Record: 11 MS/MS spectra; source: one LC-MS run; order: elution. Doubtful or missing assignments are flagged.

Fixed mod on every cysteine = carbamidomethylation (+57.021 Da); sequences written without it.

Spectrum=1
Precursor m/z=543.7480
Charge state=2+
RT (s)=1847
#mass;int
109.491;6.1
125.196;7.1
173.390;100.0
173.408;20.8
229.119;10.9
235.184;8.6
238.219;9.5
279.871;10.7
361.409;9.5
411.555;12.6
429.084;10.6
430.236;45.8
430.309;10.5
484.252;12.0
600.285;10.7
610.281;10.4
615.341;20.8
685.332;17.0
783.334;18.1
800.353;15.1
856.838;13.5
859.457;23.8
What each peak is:
y4 484.252
y6 +NS 685.332
y7 +D 800.353
y7-NH3 783.334
Sequences that fit:
1) [Acetyl]-MLDNSPPDR | 90%
Theoretical neutral mass: 1085.4812 Da
Error: +0.3 ppm
Intensity explained: 15%
Protein: Fructose-1,6-bisphosphatase (glpX, A0A0D8FX58)
Taxon: Ferrimicrobium acidiphilum

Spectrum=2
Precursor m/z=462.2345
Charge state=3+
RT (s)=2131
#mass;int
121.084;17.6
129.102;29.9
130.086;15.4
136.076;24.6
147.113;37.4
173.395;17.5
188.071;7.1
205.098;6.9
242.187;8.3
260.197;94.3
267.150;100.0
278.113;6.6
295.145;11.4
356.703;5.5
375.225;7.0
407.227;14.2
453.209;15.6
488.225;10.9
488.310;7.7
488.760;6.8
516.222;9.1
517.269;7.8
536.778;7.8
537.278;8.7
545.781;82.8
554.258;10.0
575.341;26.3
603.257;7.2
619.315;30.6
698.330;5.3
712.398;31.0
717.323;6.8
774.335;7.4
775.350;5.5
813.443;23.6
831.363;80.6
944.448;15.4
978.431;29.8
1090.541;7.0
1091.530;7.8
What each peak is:
y1 +K 147.113
y2 +L 260.197
y3 +D 375.225
y4 +L 488.310
y5 +S 575.341
y6 +H 712.398
y6++ 356.703
y7 +T 813.443
y7++ 407.227
y8++ +Y 488.760
y9++ +G 517.269
y10++ +G 545.781
y11++ +F 619.315
b2 +FF 295.145
y1-H2O 129.102
y1-NH3 130.086
y2-H2O 242.187
y10-H2O++ 536.778
a2 267.150
int. FG 205.098
int. GGY 278.113
int. HSLD 453.209
imm. Y 136.076
y10-H2O++ isotope 537.278
Sequences that fit:
1) FFGGYTHSLDLK | 99%
Theoretical neutral mass: 1383.6823 Da
Error: -0.5 ppm
Intensity explained: 71%
Protein: Transcriptional regulator MraZ (mraZ, A0A0D8FWL5)
Taxon: Ferrimicrobium acidiphilum

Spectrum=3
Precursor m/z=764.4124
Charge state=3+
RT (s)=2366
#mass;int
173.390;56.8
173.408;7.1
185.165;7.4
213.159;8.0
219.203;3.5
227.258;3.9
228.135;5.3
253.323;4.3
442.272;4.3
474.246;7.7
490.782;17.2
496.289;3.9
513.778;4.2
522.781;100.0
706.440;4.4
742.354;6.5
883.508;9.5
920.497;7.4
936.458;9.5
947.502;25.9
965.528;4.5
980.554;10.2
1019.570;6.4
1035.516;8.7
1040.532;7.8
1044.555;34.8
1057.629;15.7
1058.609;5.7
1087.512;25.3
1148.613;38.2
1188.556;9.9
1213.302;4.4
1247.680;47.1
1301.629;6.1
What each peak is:
y9 947.502
y10 +P 1044.555
y10++ 522.781
b2 +IV 213.159
b8 920.497
b9 +V 1019.570
b10 +E 1148.613
b11 +V 1247.680
y9-CH4SO 883.508
y10-CH4SO 980.554
y10-CH4SO++ 490.782
y10-H2O++ 513.778
a2 185.165
Sequences that fit:
1) IVLVDGHWVEVPPSASM[Oxidation]LAVR | 90%
Theoretical neutral mass: 2290.2144 Da
Error: +0.4 ppm
Intensity explained: 61%
Protein: D-3-phosphoglycerate dehydrogenase (serA, A0A0D8FW32)
Taxon: Ferrimicrobium acidiphilum

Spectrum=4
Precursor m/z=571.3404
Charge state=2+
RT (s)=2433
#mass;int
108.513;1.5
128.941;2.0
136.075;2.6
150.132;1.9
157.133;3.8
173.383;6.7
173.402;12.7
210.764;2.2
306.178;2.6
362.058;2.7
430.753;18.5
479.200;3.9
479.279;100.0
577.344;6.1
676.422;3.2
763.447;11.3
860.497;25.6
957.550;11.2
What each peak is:
y5 577.344
y7 +SV 763.447
y8 +P 860.497
y8++ 430.753
y9 +P 957.550
y9++ 479.279
a2 157.133
Sequences that fit:
1) ALPPSVFAAIR | 99%
Theoretical neutral mass: 1140.6655 Da
Error: +0.6 ppm
Intensity explained: 81%
Protein: L-lactate dehydrogenase [cytochrome] (lldD, A0A0D8FUI1)
Taxon: Ferrimicrobium acidiphilum

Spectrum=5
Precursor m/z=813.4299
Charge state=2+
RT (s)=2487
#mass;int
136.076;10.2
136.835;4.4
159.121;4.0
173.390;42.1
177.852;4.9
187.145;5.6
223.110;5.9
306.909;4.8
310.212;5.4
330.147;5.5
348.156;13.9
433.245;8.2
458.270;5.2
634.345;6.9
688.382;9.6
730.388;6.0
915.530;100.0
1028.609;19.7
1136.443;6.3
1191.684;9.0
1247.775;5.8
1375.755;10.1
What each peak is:
y6 634.345
y9 +PAI 915.530
y9++ 458.270
y10 +L 1028.609
y11 +Y 1191.684
y13 +PS 1375.755
y13++ 688.382
b3 +SYP 348.156
b3-H2O 330.147
a2 223.110
imm. Y 136.076
Sequences that fit:
1) SYPSYLPAIVSSSVR | 90%
Theoretical neutral mass: 1624.8461 Da
Error: -0.5 ppm
Intensity explained: 67%
Protein: FtsX-like permease family protein (FEAC_14960, A0A0D8FUV1)
Taxon: Ferrimicrobium acidiphilum

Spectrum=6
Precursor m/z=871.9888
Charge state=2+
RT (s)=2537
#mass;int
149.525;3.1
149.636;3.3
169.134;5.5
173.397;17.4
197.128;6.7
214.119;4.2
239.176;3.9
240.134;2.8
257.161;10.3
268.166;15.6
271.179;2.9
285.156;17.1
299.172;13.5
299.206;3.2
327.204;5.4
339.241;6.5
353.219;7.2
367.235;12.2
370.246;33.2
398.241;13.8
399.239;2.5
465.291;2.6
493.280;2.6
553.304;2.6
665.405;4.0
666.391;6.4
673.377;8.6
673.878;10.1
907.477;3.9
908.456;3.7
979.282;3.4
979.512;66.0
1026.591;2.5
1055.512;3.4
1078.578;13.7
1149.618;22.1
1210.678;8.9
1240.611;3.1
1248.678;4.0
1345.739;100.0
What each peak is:
y5 553.304
y6 +L 666.391
y9 +PTD 979.512
y10 +V 1078.578
y11 +A 1149.618
y12 +V 1248.678
y13 +P 1345.739
y13++ 673.377
b4 299.172
b5 +V 398.241
b8 +PVA 665.405
a4 271.179
a5 370.246
int. VP-CO 169.134
int. VP 197.128
int. GGV 214.119
int. PVA 268.166
int. AGGV 285.156
int. GVPV 353.219
int. VPVA 367.235
y13++ isotope 673.878
Sequences that fit:
1) LAGGVPVAVPTDLSTAFK | 90%
Theoretical neutral mass: 1741.9614 Da
Error: +0.9 ppm
Intensity explained: 80%
Protein: Aminotransferase (FEAC_05990, A0A0D8FWK7)
Taxon: Ferrimicrobium acidiphilum

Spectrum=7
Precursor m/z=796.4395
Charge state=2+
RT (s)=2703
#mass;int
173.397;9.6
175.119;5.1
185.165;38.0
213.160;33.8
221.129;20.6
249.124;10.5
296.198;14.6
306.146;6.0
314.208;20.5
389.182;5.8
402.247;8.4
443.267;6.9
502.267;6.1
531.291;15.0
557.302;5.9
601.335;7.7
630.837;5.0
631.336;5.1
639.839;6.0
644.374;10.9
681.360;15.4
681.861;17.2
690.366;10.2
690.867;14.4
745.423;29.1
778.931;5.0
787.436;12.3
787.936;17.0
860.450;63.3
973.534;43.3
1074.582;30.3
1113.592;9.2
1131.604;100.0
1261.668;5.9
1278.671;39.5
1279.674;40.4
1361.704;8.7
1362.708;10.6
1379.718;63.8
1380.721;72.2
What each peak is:
y1 +R 175.119
y3 +NL 402.247
y4 +E 531.291
y5 +L 644.374
y6 +T 745.423
y7 +D 860.450
y8 +L 973.534
y9 +T 1074.582
y10 +G 1131.604
y11 +F 1278.671
y11++ 639.839
y12 +T 1379.718
y12++ 690.366
b2 +IV 213.160
b3 +T 314.208
y10-H2O 1113.592
y10-H2O++ 557.302
y11-H2O++ 630.837
y12-H2O 1361.704
y12-H2O++ 681.360
b3-H2O 296.198
b4-H2O 443.267
b6-H2O 601.335
a2 185.165
parent-H2O++ 787.436
int. TF-CO 221.129
int. TF 249.124
int. TFG 306.146
y11-H2O++ isotope 631.336
y12-H2O++ isotope 681.861
y12++ isotope 690.867
parent-H2O++ isotope 787.936
y11 isotope 1279.674
y12-H2O isotope 1362.708
y12 isotope 1380.721
Sequences that fit:
1) IVTFGTLDTLENLR | 99%
Theoretical neutral mass: 1590.8617 Da
Error: +1.7 ppm
Intensity explained: 96%
Protein: DegV domain-containing protein (FEAC_18170, A0A0D8FT53)
Taxon: Ferrimicrobium acidiphilum

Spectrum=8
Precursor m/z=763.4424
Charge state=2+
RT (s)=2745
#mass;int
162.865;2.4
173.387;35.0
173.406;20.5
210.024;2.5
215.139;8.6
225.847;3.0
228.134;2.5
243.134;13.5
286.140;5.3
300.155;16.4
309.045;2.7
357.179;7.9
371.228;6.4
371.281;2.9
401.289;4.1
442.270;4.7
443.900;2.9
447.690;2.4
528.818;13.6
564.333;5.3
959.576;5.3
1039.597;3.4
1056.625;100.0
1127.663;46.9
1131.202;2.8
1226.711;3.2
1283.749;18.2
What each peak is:
y3 +LIR 401.289
y8 959.576
y9 +P 1056.625
y9++ 528.818
y10 +A 1127.663
y10++ 564.333
y11 +V 1226.711
y12 +G 1283.749
b2 +IE 243.134
b3 +G 300.155
y9-NH3 1039.597
a2 215.139
int. GVA 228.134
int. EGV 286.140
int. EGVA 357.179
Sequences that fit:
1) IEGVAPSNMLILIR | 90%
Theoretical neutral mass: 1524.8698 Da
Error: +0.3 ppm
Intensity explained: 74%
Protein: UDP-N-acetylglucosamine 1-carboxyvinyltransferase (murA, A0A0D8FW83)
Taxon: Ferrimicrobium acidiphilum

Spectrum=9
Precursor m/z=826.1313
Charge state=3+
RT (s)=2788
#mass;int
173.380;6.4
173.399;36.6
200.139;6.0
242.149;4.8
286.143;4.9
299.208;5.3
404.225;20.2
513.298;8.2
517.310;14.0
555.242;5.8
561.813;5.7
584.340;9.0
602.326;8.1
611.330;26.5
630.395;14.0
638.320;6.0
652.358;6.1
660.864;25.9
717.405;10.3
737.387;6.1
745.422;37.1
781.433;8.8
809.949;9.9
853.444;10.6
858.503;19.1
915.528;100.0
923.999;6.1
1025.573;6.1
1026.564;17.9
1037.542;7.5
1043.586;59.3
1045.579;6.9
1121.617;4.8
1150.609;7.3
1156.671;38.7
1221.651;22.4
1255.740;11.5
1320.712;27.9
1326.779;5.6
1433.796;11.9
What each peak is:
y3 +TQR 404.225
y4 +I 517.310
y5 +L 630.395
y6 +D 745.422
y7 +I 858.503
y8 +G 915.528
y9 +Q 1043.586
y10 +L 1156.671
y11 +V 1255.740
y12 +A 1326.779
b2 +AK 200.139
b3 +V 299.208
b5++ +PS 242.149
b6 +T 584.340
b9 +PGD 853.444
b12 +PSI 1150.609
b13 +A 1221.651
b13++ 611.330
b14 +V 1320.712
b14++ 660.864
b15 +L 1433.796
b15++ 717.405
b16++ +Q 781.433
b17++ +G 809.949
b19++ +ID 923.999
y9-H2O 1025.573
y9-NH3 1026.564
y9-H2O++ 513.298
b13-H2O++ 602.326
int. PST 286.143
int. PSTPGD 555.242
Sequences that fit:
1) AKVPSTPGDPSIAVLQGIDLITQR | 99%
Theoretical neutral mass: 2475.3697 Da
Error: +1.0 ppm
Intensity explained: 87%
Protein: Acetophenone carboxylase gamma subunit (apc3, A0A0D8FV97)
Taxon: Ferrimicrobium acidiphilum

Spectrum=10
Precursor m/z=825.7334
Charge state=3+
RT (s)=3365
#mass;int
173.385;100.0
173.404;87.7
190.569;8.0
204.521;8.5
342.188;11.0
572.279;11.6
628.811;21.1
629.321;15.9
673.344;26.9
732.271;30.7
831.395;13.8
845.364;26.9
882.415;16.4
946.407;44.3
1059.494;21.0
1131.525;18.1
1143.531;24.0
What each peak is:
y5 732.271
y6 +I 845.364
y7 +T 946.407
y8 +L 1059.494
b8 831.395
b12-H2O 1143.531
Sequences that fit:
1) TGVEMEALTAASIAALTIYDM[Oxidation]CK | 60%

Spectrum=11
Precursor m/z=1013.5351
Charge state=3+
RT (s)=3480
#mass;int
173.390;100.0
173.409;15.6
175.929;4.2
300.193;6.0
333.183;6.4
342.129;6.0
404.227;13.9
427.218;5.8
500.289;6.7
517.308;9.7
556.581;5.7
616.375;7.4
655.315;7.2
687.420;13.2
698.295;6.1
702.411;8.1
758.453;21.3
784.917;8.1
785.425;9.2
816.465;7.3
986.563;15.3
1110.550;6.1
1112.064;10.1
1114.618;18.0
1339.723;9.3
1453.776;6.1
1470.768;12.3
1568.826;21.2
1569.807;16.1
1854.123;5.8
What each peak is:
y3 +TGR 333.183
y4 +A 404.227
y5 +I 517.308
y6 +V 616.375
y7 +A 687.420
y8 +A 758.453
y10 +DI 986.563
y11 +Q 1114.618
y15 1568.826
y15++ 784.917
y21++ 1112.064
b3 +SIV 300.193
b7 702.411
b8 +N 816.465
b13 1339.723
b14 +M 1470.768
y14-H2O 1453.776
b5-H2O 500.289
int. PDE 342.129
int. TPEV 427.218
int. PTPEVM 655.315
int. PDEIQD 698.295
y15++ isotope 785.425
Sequences that fit:
1) SIVFALANPTPEVMPDEIQDIAAVIATGR | 90%
Theoretical neutral mass: 3037.5794 Da
Error: +1.3 ppm
Intensity explained: 60%
Protein: NAD-dependent malic enzyme (FEAC_09470, A0A0D8FVD9)
Taxon: Ferrimicrobium acidiphilum

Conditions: Source species: Ferrimicrobium acidiphilum DSM 19497. Conditions of this sample: run type: fraction series; strain: DSM 19497; material: cells; fraction: basic reverse phase fraction 02. Peptides were generated by digestion with trypsin. Instrument: Orbitrap Fusion (fragmentation by HCD).